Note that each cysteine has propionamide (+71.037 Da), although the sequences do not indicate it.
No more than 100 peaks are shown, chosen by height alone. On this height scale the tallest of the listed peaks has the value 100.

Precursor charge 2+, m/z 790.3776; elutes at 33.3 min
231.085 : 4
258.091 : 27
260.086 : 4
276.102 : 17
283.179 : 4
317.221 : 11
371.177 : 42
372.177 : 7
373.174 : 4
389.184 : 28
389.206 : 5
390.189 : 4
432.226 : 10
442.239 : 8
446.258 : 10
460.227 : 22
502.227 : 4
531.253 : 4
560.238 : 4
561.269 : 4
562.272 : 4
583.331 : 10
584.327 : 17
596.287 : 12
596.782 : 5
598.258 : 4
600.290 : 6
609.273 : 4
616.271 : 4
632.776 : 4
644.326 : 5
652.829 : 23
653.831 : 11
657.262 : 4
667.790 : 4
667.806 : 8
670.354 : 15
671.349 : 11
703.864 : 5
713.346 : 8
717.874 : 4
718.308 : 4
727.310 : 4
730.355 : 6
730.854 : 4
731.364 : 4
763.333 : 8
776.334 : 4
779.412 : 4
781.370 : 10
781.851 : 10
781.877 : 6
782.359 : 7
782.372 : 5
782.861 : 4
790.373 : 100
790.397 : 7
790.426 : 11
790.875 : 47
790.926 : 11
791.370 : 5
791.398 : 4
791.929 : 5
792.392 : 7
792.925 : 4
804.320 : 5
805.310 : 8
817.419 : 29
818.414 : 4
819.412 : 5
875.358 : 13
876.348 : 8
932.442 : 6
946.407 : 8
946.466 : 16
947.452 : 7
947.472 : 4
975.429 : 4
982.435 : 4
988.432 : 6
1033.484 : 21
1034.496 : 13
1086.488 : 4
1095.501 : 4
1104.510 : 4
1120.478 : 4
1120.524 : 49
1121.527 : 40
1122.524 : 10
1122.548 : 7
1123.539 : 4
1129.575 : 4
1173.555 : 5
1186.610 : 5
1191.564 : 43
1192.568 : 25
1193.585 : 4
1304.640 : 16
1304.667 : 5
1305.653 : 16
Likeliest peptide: CTLASSEFSHEAVK - high
Modifications: only the fixed ones | Chemical formula: C67H106N18O24S | Calculated mass: 1578.7348 Da | Share of listed intensity explained: 69% | Backbone bonds with an ion: 11 of 13 | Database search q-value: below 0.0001 | Neutral mass: 1578.741 Da | Peptide ends: one end was not made by the enzyme
Peaks accounted for:
  258.091 b2-H2O
  276.102 b2
  317.221 y3
  371.177 b3-H2O
  372.177 b3-H2O+i
  389.184 b3
  390.189 b3+i
  432.226 a4
  446.258 y4
  460.227 b4
  583.331 y5
  596.287 y11^2
  616.271 b6-H2O
  644.326 y12-NH3^2
  652.829 y12^2
  667.790 b12^2
  670.354 y6
  763.333 b7
  781.370 parent-H2O^2
  781.851 parent-NH3^2
  781.877 parent-H2O^2+i
  782.359 parent-NH3^2+i
  782.372 parent-H2O^2+2i
  782.861 parent-NH3^2+2i
  790.373 parent^2
  790.875 parent^2+i
  791.370 parent^2+2i
  817.419 y7
  946.466 y8
  947.472 y8+i
  1033.484 y9
  1034.496 y9+i
  1120.524 y10
  1121.527 y10+i
  1122.524 y10+2i
  1173.555 y11-H2O
  1191.564 y11
  1192.568 y11+i
  1304.640 y12
  1305.653 y12+i

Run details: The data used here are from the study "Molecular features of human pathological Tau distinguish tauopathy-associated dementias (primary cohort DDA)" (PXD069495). Species: Homo sapiens. Sample details: material: cerebral cortex; clinical group: Alzheimer disease; extract: sarkosyl-insoluble fraction. Digestion was done with trypsin. The peptides were measured on timsTOF Pro.